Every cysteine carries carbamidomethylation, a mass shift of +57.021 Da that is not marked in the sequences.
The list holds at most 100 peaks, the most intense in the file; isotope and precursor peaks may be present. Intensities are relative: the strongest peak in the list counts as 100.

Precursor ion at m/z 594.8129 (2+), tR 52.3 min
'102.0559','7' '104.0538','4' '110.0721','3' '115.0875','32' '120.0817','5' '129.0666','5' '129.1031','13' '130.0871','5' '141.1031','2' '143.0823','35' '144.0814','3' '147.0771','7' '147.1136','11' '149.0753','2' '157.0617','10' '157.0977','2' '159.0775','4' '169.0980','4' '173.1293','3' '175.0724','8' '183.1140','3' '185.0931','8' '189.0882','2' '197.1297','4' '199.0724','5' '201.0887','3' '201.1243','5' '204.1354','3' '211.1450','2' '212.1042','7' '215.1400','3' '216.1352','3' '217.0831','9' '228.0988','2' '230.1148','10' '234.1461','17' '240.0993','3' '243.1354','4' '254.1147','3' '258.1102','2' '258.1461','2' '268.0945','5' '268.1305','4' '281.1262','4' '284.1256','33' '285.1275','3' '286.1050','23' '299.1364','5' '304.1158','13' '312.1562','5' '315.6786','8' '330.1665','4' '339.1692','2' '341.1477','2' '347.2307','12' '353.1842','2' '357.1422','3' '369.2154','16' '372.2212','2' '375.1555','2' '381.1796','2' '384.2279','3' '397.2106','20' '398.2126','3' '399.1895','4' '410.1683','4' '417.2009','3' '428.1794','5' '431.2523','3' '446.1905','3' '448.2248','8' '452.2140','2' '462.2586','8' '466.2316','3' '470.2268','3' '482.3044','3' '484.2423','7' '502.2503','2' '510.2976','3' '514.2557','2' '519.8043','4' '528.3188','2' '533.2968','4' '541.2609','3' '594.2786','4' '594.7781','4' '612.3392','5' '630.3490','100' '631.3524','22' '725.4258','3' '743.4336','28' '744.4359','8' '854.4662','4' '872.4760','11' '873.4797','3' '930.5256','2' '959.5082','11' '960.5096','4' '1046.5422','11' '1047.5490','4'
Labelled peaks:
102.0559 → imm E
115.0875 → a2
129.1031 → y1-H2O
130.0871 → y1-NH3
141.1031 → int PA-CO
143.0823 → b2
147.0771 → int SS-CO
147.1136 → y1
157.0617 → int SS-H2O
159.0775 → int AS
169.0980 → int PA
173.1293 → int IS-CO
175.0724 → int SS
183.1140 → int IS-H2O
189.0882 → int SE-CO
199.0724 → int SE-H2O
201.1243 → int IS
211.1450 → int LP
212.1042 → b3-H2O
215.1400 → int EL-CO
216.1352 → y2-H2O
217.0831 → int SE
230.1148 → b3
234.1461 → y2
243.1354 → int EL
284.1256 → int PAD
285.1275 → int PAD M+1
286.1050 → int SSE-H2O
299.1364 → b4-H2O
304.1158 → int SSE
312.1562 → int SEL-H2O
315.6786 → y6 2+
330.1665 → int SEL
347.2307 → y3
372.2212 → y7 2+
375.1555 → int ASSE
397.2106 → int LPAD
398.2126 → int LPAD M+1
417.2009 → int SSEL
428.1794 → b5-H2O
446.1905 → b5
462.2586 → y4
484.2423 → int PADIS
533.2968 → y5
541.2609 → b6-H2O
612.3392 → y6-H2O
630.3490 → y6
631.3524 → y6 M+1
725.4258 → y7-H2O
743.4336 → y7
744.4359 → y7 M+1
854.4662 → y8-H2O
872.4760 → y8
873.4797 → y8 M+1
959.5082 → y9
960.5096 → y9 M+1
1046.5422 → y10
1047.5490 → y10 M+1
Potential peptides:
  AASSELPADISK [0.99]
Modifications: none
Molecular formula: C50H85N13O20
Calculated mass: 1187.6034 Da
Precursor mass error: +6.6 ppm
Matched intensity: 80%
Cleavages seen: 10 of 11
From protein: 182 kDa tankyrase-1-binding protein (TNKS1BP1, Q9C0C2)
Residues: 258-269
Measured neutral mass: 1187.611 Da
Stretches of unproven order: none

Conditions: The biological material was derived from Homo sapiens. Sample conditions: method: Q Exactive, LC-MS/MS. The proteins underwent trypsin digestion. Ions fragmented via HCD.